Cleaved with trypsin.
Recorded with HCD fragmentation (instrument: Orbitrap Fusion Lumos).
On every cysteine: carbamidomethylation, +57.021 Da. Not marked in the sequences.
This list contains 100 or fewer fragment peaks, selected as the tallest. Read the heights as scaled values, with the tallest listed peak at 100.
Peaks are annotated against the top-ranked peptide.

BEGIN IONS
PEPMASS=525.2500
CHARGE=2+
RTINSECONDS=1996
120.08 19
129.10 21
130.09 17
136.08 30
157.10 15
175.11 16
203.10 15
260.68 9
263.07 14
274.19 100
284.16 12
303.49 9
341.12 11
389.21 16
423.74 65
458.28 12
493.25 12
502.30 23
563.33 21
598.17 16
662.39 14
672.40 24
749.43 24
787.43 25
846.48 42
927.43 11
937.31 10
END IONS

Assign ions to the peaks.
274.19 (y2); 787.43 (y7); 672.40 (y6); 502.30 (y4); 389.21 (y3); 263.07 (b2); 493.25 (parent-CH4SO 2+)

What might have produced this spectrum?
M(ox)DDGLIDVR
Assignment confidence: almost certain
Looks chimeric with: TTPSVVAFAR, 2+, precursor 524.79. Ions: 203.10 (b2); 563.33 (y5); 662.39 (y6); 749.43 (y7); 846.48 (y8)